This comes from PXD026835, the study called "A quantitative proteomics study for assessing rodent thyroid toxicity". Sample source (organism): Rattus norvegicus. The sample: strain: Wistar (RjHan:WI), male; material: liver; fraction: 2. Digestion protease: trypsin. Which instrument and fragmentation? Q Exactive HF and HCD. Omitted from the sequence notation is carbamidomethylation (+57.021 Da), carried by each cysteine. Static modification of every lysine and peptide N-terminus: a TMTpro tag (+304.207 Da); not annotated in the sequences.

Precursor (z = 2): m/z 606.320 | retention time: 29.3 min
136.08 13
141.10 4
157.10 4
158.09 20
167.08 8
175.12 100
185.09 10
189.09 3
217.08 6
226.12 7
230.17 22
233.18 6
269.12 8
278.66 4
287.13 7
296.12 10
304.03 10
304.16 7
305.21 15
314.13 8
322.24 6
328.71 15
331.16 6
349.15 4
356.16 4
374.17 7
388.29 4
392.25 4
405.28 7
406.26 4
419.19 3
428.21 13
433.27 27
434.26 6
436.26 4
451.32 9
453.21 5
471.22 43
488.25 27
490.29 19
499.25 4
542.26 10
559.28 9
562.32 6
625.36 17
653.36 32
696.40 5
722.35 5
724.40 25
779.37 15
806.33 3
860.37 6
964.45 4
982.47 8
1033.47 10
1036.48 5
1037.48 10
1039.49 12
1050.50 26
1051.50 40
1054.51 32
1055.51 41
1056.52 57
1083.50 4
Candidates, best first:
  QGYAPSER (99%)
Calculated monoisotopic mass: 1210.6267 Da
Backbone bonds with an ion: 6 of 7
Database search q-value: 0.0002
Protein: Phytanoyl-CoA dioxygenase, peroxisomal (Phyh, P57093)
Species: Rattus norvegicus
Order not shown by the fragments: P5-S6
Matched peaks: y1 = 175.12; y4-NH3 = 471.22; b3 = 653.36; y4 = 488.25; b1 = 433.27; b4 = 724.40; y1-NH3 = 158.09; b2 = 490.29; a3 = 625.36; whole tag = 305.21; y7 = 779.37; immonium Y = 136.08; int PSE-H2O = 296.12; int PS = 185.09; y5-NH3 = 542.26; y5 = 559.28; int PSE = 314.13; int PS-H2O = 167.08; y3-NH3 = 374.17; y2-NH3 = 287.13; a1 = 405.28; y2 = 304.16; int SE = 217.08; y6 = 722.35; a4 = 696.40; int PS-CO = 157.10; int SE-CO = 189.09